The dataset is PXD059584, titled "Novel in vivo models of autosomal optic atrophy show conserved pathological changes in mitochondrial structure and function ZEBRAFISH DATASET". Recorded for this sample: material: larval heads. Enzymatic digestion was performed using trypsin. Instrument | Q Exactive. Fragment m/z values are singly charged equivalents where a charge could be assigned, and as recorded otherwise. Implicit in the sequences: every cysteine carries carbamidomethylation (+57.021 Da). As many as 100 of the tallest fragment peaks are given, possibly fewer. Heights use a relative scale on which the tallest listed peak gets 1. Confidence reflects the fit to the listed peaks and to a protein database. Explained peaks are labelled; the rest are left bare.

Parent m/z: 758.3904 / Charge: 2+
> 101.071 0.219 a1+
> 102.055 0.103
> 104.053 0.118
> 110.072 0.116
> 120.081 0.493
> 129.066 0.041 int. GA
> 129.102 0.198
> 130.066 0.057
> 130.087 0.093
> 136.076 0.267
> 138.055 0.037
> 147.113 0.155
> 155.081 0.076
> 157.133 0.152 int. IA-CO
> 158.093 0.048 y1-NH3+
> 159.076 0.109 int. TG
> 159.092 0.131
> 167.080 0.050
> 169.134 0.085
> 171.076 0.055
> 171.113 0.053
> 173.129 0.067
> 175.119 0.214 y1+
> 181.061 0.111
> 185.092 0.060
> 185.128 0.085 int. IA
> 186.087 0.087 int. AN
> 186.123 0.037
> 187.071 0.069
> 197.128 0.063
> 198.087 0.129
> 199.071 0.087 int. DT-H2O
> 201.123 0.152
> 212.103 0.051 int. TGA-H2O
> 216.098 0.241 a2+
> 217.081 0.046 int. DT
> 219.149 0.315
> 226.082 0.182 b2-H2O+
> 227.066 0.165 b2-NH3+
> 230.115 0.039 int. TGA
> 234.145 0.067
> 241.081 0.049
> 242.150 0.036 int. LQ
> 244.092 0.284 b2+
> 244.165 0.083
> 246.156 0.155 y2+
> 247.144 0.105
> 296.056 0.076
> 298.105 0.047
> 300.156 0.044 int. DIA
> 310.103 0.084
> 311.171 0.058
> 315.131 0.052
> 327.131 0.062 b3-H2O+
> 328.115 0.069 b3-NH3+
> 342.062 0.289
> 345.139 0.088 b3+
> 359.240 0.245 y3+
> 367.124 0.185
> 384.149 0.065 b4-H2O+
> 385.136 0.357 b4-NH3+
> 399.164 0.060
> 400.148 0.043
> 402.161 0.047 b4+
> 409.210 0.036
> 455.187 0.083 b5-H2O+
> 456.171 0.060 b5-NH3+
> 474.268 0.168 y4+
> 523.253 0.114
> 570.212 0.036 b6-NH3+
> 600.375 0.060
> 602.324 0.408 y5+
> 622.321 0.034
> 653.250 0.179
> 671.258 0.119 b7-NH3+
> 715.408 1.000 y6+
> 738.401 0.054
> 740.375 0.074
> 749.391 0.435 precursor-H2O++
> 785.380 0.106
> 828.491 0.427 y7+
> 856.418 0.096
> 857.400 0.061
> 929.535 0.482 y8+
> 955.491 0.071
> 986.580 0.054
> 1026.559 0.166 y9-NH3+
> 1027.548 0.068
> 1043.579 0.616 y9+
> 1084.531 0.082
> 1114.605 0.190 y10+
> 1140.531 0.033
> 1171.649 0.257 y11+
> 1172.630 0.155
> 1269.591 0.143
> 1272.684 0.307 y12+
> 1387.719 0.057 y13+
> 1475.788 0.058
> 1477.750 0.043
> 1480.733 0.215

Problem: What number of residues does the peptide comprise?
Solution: Residues: 14.

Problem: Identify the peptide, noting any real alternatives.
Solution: QDTGANTILQDIAR (prob. 99%)

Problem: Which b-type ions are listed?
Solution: b2, b3 and b4.

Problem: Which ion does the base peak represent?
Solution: For m/z 715.408, the assignment is y6+: the last 6 residues (LQDIAR), charge 1+.